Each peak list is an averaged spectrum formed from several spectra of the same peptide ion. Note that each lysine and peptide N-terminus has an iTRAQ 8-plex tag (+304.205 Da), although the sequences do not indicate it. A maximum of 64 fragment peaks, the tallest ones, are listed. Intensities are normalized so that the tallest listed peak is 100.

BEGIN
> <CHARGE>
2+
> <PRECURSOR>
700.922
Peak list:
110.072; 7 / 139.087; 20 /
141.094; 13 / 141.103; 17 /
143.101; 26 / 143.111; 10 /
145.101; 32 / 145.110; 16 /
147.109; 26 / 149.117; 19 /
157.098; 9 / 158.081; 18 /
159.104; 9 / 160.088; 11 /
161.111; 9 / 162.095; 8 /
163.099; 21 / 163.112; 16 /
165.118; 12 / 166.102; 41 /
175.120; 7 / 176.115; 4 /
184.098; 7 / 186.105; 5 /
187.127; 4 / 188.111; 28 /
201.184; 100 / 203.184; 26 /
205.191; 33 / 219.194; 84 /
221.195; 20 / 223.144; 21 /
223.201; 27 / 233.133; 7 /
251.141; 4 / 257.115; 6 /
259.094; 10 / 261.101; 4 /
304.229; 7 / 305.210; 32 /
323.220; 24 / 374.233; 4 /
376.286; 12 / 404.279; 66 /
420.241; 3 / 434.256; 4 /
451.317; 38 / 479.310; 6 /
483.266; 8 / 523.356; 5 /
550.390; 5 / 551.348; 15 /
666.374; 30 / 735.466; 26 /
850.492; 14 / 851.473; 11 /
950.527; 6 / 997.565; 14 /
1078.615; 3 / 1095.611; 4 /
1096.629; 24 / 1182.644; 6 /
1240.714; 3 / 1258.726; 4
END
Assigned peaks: 451.32 [y1], 550.39 [y2], 735.47 [y5], 850.49 [y6], 997.57 [y7], 404.28 [b1], 551.35 [b2], 666.37 [b3], 950.53 [b7], 376.29 [a1], 523.36 [a2], 305.21 [cleaved tag]
Call: VFN[Deamidated]GGAVK - secure, 99%
Molecular formula: C50[13C]14H105N15[15N]2O17; Calculated mass: 1399.8285 Da; Share of listed intensity explained: 24%; Organism: Escherichia coli; Order not fixed by the main ion series: G4-A6

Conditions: Sampled organism(s): Escherichia coli. Fragmented using HCD.